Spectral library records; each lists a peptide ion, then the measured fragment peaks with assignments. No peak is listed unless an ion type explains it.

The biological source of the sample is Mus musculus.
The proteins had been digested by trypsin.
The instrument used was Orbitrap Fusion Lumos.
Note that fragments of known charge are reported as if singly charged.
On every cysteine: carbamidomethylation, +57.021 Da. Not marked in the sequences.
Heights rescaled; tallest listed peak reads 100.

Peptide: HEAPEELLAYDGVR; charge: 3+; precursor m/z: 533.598
136.075 11 Y immonium
157.097 3 int(GV)
157.133 3 int(LA-CO)
158.092 3 y1-NH3
175.119 10 y1
185.128 3 int(LA)
239.114 3 a2
267.109 12 b2
320.136 12 b3-H2O
331.209 51 y3
338.146 25 b3
347.148 3 b6^2+
356.146 4 int(PEE)
427.182 4 int(EAPE)
429.210 3 y4-NH3
446.237 18 y4
564.243 18 b5
592.272 3 y5-NH3
609.300 59 y5
665.291 5 a6
675.275 4 b6-H2O
680.337 100 y6
693.285 87 b6
778.374 13 a7
788.356 5 b7-H2O
793.420 43 y7
806.369 68 b7
906.504 5 y8
919.448 5 b8
Assignment confidence: confident

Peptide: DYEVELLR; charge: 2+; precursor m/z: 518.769
136.076 14 Y immonium
175.119 14 y1
201.124 3 int(EV-CO)
211.108 3 int(EV-H2O)
229.119 4 int(EV)
251.103 100 a2
261.087 4 b2-H2O
271.178 4 y2-NH3
279.099 17 b2
288.204 5 y2
293.113 2 int(YE)
340.153 2 int(EVE-H2O)
358.162 2 int(EVE)
401.288 12 y3
408.142 7 b3
512.321 3 y4-H2O
530.331 27 y4
629.400 47 y5
740.430 11 y6-H2O
758.442 66 y6
Assignment confidence: confident